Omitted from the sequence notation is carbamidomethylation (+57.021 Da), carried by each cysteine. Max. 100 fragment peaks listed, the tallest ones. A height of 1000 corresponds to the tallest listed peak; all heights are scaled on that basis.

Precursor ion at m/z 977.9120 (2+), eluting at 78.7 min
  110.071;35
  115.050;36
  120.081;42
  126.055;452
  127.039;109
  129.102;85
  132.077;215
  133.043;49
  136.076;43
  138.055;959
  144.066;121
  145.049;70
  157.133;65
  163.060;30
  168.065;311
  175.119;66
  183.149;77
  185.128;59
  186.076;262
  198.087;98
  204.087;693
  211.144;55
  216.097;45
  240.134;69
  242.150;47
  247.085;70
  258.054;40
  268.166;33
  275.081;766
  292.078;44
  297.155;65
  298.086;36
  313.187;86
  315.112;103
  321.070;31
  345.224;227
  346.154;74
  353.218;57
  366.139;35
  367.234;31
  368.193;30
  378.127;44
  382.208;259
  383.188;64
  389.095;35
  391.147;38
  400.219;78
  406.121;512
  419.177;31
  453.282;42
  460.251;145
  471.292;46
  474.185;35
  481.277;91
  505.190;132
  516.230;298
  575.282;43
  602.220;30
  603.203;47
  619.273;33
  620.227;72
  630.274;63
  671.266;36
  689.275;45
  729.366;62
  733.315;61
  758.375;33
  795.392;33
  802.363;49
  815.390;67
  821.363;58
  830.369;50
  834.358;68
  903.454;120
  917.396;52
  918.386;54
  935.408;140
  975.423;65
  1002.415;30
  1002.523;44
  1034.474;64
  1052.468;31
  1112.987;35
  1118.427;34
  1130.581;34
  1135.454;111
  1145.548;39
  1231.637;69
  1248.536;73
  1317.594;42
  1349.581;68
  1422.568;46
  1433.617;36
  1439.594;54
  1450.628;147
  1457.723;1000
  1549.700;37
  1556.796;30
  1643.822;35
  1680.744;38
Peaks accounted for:
419.18	y4
516.23	y5
630.27	y6
758.38	y7
815.39	y8
975.42	y9
1135.45	y10
1248.54	y11
1349.58	y12
1450.63	y13
1549.70	y14
1680.74	y15
275.08	b2
406.12	b3
505.19	b4
1439.59	b12
1118.43	y10-NH3
1433.62	y13-NH3
258.05	b2-NH3
389.10	b3-NH3
689.28	b6-H2O
802.36	b7-H2O
1422.57	b12-NH3
247.09	a2
378.13	a3
268.17	PLG internal
346.15	CGK internal
382.21	NPLG internal
391.15	CMV internal
453.28	KNPL internal
133.04	C(cam) immonium
Assignment: NCMVTTLCCGKNPLGDD (prob. 99%)
Molecular formula: C76H127N23O29S4
Precursor mass error: +2.1 ppm
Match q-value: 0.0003
Protein match: Rhodopsin (RHO, P02699)
Location: 315-331
Organism: Bos taurus
Peptide ends: one end was not made by the enzyme
Stretches of unproven order: N1-C2, L14-D17

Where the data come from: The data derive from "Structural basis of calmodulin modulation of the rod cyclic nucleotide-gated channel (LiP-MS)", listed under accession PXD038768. Organism(s): Bos taurus. The sample: material: rod outer segment membranes. Peptides were produced with trypsin as the protease. Fragmentation: HCD; instrument: Orbitrap Exploris 480.